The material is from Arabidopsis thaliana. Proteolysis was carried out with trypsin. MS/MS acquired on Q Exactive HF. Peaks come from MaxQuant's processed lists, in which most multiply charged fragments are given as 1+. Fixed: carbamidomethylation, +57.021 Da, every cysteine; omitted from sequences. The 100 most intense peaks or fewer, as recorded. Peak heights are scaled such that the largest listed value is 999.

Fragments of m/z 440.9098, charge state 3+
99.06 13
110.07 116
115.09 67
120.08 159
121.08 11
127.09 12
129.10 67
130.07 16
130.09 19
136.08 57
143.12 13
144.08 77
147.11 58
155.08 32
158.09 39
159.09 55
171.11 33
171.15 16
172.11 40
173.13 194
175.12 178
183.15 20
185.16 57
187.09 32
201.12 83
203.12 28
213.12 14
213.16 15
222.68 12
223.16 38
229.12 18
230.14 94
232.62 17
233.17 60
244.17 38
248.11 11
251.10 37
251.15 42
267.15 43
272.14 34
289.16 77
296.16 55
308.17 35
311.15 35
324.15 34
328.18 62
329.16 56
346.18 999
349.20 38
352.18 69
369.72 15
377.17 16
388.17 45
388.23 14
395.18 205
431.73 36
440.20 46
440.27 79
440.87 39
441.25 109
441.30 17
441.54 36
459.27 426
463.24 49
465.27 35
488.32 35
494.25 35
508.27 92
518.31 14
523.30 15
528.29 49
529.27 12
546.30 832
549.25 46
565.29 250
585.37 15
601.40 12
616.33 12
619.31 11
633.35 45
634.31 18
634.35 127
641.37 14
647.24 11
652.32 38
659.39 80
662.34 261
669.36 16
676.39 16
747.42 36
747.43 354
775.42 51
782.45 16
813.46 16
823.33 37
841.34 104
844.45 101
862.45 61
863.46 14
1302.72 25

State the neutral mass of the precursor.
The neutral mass is 1319.708 Da, from (m/z − 1.00728) × 3.

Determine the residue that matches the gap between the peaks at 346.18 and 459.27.
The residue matching the gap of 113.09 is leucine or isoleucine (L/I), residue mass 113.08.

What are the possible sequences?
AWHIGPLSLGNR
P(correct): 99%

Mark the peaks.
346.18: y3
546.30: y5
459.27: y4
747.43: a7
662.34: b6
565.29: b5
395.18: b3
173.13: internal LS-28
175.12: y1
634.35: a6
110.07: imm H
844.45: b8-18
230.14: y4^2
508.27: b4
201.12: internal LS
659.39: y6
289.16: y2
862.45: b8
329.16: y3-17
159.09: imm W
775.42: b7
528.29: y5-18
251.15: internal HI
158.09: y1-17
223.16: internal HI-28
431.73: b8^2
308.17: internal HIG
494.25: internal WHIG
324.15: internal WH
272.14: y2-17
171.11: internal IG
155.08: internal GP
813.46: y8
377.17: b3-18
369.72: y7-18^2
523.30: y10-18^2
641.37: y6-18
143.12: internal IG-28
616.33: y11-18^2
529.27: y5-17
127.09: internal GP-28

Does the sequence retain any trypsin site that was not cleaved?
None.